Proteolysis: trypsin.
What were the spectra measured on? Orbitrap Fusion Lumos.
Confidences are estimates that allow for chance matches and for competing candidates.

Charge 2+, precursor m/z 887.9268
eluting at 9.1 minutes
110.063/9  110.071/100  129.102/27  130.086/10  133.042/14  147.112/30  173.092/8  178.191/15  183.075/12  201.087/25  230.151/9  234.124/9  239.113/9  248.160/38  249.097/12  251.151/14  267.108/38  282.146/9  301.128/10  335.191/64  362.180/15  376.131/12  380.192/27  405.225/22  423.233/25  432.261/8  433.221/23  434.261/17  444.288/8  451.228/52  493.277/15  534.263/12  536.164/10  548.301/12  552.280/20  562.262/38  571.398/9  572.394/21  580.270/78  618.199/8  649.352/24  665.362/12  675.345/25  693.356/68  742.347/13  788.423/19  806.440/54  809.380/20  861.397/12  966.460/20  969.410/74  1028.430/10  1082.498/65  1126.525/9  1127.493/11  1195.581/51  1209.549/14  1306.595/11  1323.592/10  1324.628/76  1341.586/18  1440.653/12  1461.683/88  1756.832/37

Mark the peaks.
{"147.112": "y1", "248.160": "y2", "335.191": "y3", "434.261": "y4", "548.301": "y5", "649.352": "y6", "809.380": "y7", "969.410": "y8", "1082.498": "y9", "1195.581": "y10", "1324.628": "y11", "1461.683": "y12", "201.087": "b2", "451.228": "b4", "580.270": "b5", "693.356": "b6", "806.440": "b7", "966.460": "b8", "1341.586": "b11", "1440.653": "b12", "129.102": "y1-H2O", "130.086": "y1-NH3", "230.151": "y2-H2O", "1306.595": "y11-H2O", "183.075": "b2-H2O", "433.221": "b4-H2O", "562.262": "b5-H2O", "675.345": "b6-H2O", "788.423": "b7-H2O", "1209.549": "b10-H2O", "1323.592": "b11-H2O", "173.092": "a2", "423.233": "a4", "552.280": "a5", "665.362": "a6", "239.113": "int. HE-CO", "249.097": "int. HE-H2O", "251.151": "int. LH", "267.108": "int. HE", "362.180": "int. LHE-H2O", "376.131": "int. C[Carbamidomethyl]TN", "380.192": "int. LHE", "493.277": "int. LHEL", "110.071": "imm H", "133.042": "imm C(cam)"}

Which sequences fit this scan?
EALHELLC[Carbamidomethyl]C[Carbamidomethyl]TNVSTK
Probability correct: 99%
Next best: none

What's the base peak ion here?
The ion imm H gives the peak at m/z 110.071; it corresponds to the immonium ion of histidine.